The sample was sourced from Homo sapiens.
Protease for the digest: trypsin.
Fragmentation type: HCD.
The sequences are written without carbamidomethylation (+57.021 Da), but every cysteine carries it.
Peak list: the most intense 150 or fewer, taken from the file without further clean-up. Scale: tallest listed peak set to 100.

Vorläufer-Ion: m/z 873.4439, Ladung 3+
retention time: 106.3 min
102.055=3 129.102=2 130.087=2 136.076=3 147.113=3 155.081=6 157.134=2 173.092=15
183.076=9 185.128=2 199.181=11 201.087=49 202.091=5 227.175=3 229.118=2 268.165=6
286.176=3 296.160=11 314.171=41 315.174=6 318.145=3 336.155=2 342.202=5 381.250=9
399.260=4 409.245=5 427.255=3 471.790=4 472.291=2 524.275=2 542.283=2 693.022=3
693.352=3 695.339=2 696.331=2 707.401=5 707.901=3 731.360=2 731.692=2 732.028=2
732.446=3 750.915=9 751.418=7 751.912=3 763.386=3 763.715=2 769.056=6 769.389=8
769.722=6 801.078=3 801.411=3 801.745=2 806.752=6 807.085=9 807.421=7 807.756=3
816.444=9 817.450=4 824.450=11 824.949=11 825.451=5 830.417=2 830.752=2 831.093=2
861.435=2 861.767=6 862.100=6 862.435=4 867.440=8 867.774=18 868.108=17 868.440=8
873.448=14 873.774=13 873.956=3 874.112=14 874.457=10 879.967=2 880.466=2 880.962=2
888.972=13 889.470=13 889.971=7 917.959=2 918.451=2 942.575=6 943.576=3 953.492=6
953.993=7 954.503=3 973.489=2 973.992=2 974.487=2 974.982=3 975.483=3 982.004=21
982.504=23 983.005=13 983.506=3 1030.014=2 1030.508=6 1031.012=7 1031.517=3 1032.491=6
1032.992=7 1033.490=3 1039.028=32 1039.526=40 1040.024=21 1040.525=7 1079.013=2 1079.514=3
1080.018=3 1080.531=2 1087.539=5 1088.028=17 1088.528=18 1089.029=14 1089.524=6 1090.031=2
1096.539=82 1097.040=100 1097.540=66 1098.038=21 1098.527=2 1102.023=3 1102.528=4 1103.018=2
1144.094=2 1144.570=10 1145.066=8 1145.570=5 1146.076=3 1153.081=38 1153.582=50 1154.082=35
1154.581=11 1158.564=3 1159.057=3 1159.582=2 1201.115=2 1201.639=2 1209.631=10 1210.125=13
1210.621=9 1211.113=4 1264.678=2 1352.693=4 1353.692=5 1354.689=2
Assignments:
| m/z | ion |
|---|---|
| 1097.040 | y20++ isotope |
| 1096.539 | y20++ |
| 1097.540 | y20++ 2nd isotope |
| 1153.582 | y21++ isotope |
| 201.087 | b2+ |
| 314.171 | b3+ |
| 1039.526 | y19++ isotope |
| 1153.081 | y21++ |
| 1154.082 | y21++ 2nd isotope |
| 1039.028 | y19++ |
| 982.504 | y18++ isotope |
| 1098.038 | y20++ 3rd isotope |
| 982.004 | y18++ |
| 1040.024 | y19++ 2nd isotope |
| 867.774 | parent-NH3+++ |
| 1088.528 | y20-NH3++ isotope |
| 1088.028 | y20-NH3++ |
| 868.108 | parent-NH3+++ isotope |
| 173.092 | a2+ |
| 1089.029 | y20-NH3++ 2nd isotope |
| 874.112 | parent+++ 2nd isotope |
| 873.448 | parent+++ |
| 888.972 | y16++ |
| 873.774 | parent+++ isotope |
| 983.005 | y18++ 2nd isotope |
| 1210.125 | y22++ isotope |
| 889.470 | y16++ isotope |
| 1154.581 | y21++ 3rd isotope |
| 824.949 | y15++ isotope |
| 199.181 | int. LI-CO |
| 296.160 | b3-H2O+ |
| 824.450 | y15++ |
| 1209.631 | y22++ |
| 1144.570 | y21-NH3++ |
| 1210.621 | y22++ 2nd isotope |
| 807.085 | y22+++ isotope |
| 183.076 | b2-H2O+ |
| 750.915 | y14++ |
| 867.440 | parent-H2O+++ |
| 868.440 | parent-NH3+++ 2nd isotope |
| 769.389 | y21+++ isotope |
| 1145.066 | y21-NH3++ isotope |
| 807.421 | y22+++ 2nd isotope |
| 1040.525 | y19++ 3rd isotope |
| 953.993 | y17++ isotope |
| 751.418 | y14++ isotope |
| 889.971 | y16++ 2nd isotope |
| 1031.012 | y19-NH3++ isotope |
| 1030.508 | y19-NH3++ |
| 953.492 | y17++ |
| 769.056 | y21+++ |
| 806.752 | y22+++ |
| 315.174 | b3+ isotope |
| 769.722 | y21+++ 2nd isotope |
| 942.575 | y8+ |
| 1089.524 | y20-NH3++ 3rd isotope |
| 825.451 | y15++ 2nd isotope |
| 1087.539 | y20-H2O++ |
| 707.401 | y13++ |
| 409.245 | b4-H2O+ |
| 1145.570 | y21-NH3++ 2nd isotope |
| 342.202 | int. LID |
| 202.091 | b2+ isotope |
| 399.260 | a4+ |
| 471.790 | y8++ |
| 1211.113 | y22++ 3rd isotope |
| 707.901 | y13++ isotope |
| 427.255 | b4+ |
| 227.175 | int. LI |
| 954.503 | y17++ 2nd isotope |
| 102.055 | a1+ |
| 286.176 | a3+ |
| 1031.517 | y19-NH3++ 2nd isotope |
| 983.506 | y18++ 3rd isotope |
| 974.982 | y18-NH3++ 3rd isotope |
| 943.576 | y8+ isotope |
| 147.113 | y1+ |
| 807.756 | y22+++ 3rd isotope |
| 1146.076 | y21-NH3++ 3rd isotope |
| 973.489 | y18-NH3++ |
| 973.992 | y18-NH3++ isotope |
| 524.275 | b5-H2O+ |
| 472.291 | y8++ isotope |
| 157.134 | int. AL-CO |
| 129.102 | y1-H2O+ |
| 1201.115 | y22-NH3++ |
| 130.087 | y1-NH3+ |
| 542.283 | b5+ |
| 229.118 | int. ID |
| 879.967 | y16-H2O++ |
| 1030.014 | y19-H2O++ |
| 185.128 | int. AL |
| 880.466 | y16-H2O++ isotope |
| 695.339 | b7-H2O+ |
| 880.962 | y16-H2O++ 2nd isotope |
| 974.487 | y18-NH3++ 2nd isotope |
Proposed peptides: {"EALIDNGEEFSGRGNSPISQRITK": "99%"}
Elemental formula: C110H180N34O40 | Calculated monoisotopic mass: 2617.3096 Da | Precursor mass error: +0.1 ppm | Share of listed intensity explained: 87% | Precursor neutral mass: 2617.310 Da | Order not fixed by the main ion series: E1-A2, G12-S16, P17-T23